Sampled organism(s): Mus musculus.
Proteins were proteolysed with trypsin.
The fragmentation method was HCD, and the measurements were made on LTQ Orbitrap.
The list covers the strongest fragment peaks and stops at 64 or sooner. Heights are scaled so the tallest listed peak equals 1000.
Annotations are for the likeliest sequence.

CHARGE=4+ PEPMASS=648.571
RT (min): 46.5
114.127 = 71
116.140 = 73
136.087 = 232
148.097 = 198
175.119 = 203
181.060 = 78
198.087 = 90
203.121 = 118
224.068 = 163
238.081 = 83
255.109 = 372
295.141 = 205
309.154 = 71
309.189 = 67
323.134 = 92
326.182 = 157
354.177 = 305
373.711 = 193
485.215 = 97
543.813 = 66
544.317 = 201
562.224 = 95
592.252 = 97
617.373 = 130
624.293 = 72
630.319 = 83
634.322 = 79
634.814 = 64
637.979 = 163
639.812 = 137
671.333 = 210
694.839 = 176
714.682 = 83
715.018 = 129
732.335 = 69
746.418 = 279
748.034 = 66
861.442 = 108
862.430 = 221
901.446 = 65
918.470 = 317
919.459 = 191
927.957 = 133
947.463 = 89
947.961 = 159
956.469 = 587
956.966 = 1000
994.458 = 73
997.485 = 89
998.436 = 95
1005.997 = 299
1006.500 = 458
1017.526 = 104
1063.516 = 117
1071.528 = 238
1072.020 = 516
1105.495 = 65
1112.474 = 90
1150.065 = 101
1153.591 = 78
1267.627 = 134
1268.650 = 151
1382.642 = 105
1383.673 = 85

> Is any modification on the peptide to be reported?
The answer is yes: dimethylation on the N-terminus, dimethylation on K11 and dimethylation on K22.

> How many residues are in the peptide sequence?
It has 23 residues.

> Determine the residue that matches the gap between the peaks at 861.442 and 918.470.
That is a gap of 57.028, so it matches glycine (G) (residue mass 57.021).

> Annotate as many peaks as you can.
{"y1": 175.119, "y5": 617.373, "y5^2": 309.189, "y6": 746.418, "y6^2": 373.711, "y7": 861.442, "y8": 918.470, "y9": 1017.526, "y11": 1267.627, "y11^2": 634.322, "y12": 1382.642, "y15^2": 862.430, "y16^2": 927.957, "y17^2": 956.469, "y17^3": 637.979, "y18^2": 1005.997, "y19^2": 1071.528, "y19^3": 714.682, "y8-NH3": 901.446, "y17-H2O^2": 947.463, "y17-NH3^2": 947.961, "y18-NH3^2": 997.485, "y19^3 M+1": 715.018, "y17^2 M+1": 956.966, "y18^2 M+1": 1006.500}

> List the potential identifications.
[Dimethyl]-HQGVMVGMGQK[Dimethyl]DSYVGDEAQSK[Dimethyl]R (prob. 90%)

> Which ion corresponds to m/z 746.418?
The ion y6 accounts for m/z 746.418: the last 6 residues (EAQSKR), charge 1+.

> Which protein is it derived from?
Actin, cytoplasmic 2 (Actg1, P63260), residues 40 to 62 (not unique: other genes encoding it, 6).

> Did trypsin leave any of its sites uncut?
No site was missed.